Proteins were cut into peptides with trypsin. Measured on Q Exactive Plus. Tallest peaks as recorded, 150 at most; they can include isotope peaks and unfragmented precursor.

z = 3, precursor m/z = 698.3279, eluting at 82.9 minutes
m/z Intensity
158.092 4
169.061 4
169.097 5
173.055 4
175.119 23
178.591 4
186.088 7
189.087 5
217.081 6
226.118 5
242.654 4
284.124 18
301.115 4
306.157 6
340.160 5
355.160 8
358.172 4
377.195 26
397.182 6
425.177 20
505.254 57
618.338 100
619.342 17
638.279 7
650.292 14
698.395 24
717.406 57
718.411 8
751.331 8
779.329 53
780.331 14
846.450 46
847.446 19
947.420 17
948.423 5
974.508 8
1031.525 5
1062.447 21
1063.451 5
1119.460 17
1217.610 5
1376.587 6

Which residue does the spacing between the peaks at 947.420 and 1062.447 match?
The observed gap, 115.027, agrees with the residue mass of aspartate (D), 115.027.

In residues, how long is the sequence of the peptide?
A total of 19 residues.

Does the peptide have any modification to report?
No, nothing to report.

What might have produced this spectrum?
{"SEAHPQEPADGQEVLQAMR": "confident, 99%"}

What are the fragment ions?
y5 = 618.338, y6 = 717.406, y4 = 505.254, b7 = 779.329, y7 = 846.450, y3 = 377.195, y1 = 175.119, b10 = 1062.447, b4 = 425.177, y7 13C = 847.446, int. PAD = 284.124, y5 13C = 619.342, b9 = 947.420, b11 = 1119.460, b7 13C = 780.331, b6 = 650.292, a7 = 751.331, y6 13C = 718.411, int. PQE = 355.160, y8 = 974.508, int. PQEPAD = 638.279, int. GQ = 186.088, a4 = 397.182, b2 = 217.081, y2 = 306.157, y9 = 1031.525, b9 13C = 948.423, int. PQ = 226.118, int. PA = 169.097, b10 13C = 1063.451, a2 = 189.087, y1-NH3 = 158.092, int. DG = 173.055, int. DGQ = 301.115

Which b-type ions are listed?
b2, b4, b6, b7, b9, b10 and b11.

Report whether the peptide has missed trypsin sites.
Zero.